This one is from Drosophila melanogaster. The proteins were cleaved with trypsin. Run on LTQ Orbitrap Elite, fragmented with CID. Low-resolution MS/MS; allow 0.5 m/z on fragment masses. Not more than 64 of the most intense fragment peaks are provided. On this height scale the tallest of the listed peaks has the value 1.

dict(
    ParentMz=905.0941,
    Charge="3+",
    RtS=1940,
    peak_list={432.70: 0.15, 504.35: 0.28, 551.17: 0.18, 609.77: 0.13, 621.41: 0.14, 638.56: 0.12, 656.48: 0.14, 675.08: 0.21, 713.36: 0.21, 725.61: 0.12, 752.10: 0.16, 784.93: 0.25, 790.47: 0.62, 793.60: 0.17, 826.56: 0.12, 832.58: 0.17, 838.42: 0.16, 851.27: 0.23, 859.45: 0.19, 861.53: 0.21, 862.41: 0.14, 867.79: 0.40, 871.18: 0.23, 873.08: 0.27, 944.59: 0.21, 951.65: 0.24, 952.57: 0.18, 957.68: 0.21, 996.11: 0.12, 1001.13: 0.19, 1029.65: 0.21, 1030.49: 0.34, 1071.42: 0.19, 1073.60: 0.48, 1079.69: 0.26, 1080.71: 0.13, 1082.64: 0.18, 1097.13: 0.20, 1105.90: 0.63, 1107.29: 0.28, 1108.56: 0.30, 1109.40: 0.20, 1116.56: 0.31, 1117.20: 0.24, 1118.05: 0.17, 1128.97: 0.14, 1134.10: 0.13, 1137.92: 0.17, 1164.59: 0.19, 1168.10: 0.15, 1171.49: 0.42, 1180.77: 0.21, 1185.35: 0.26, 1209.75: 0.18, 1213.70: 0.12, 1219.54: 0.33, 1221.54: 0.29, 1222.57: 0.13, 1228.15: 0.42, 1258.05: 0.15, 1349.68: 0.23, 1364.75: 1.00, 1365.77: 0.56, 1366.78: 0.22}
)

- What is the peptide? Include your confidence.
  LSGSHSSGSSGYGGKPSTQASSSDMIIK
Assignment confidence: 99%

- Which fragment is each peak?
  504.35 -> y4, 793.60 -> y7, 951.65 -> y9, 1079.69 -> y10, 1180.77 -> y11, 1364.75 -> y13, 957.68 -> y19^2, 1001.13 -> y20^2, 1029.65 -> y21^2, 1116.56 -> y23^2, 1185.35 -> y24^2, 790.47 -> y24^3, 867.79 -> y27^3, 656.48 -> b7, 713.36 -> b8, 944.59 -> b11, 1164.59 -> b13, 1221.54 -> b14, 1349.68 -> b15, 1105.90 -> b24^2, 1171.49 -> b25^2, 873.08 -> b19-18^2, 859.45 -> a10, 952.57 -> y9 M+1, 1080.71 -> y10 M+1, 1222.57 -> b14 M+1, 1365.77 -> y13 M+1

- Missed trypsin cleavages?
  Zero missed sites.

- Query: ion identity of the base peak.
  m/z 1364.75 is y13: the last 13 residues (PSTQASSSDMIIK), charge 1+.

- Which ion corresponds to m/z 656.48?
  That's b7 at m/z 656.48, in other words the first 7 residues (LSGSHSS), charge 1+.

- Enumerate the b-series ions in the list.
  b7, b8, b11, b13, b14, b15, b24 and b25.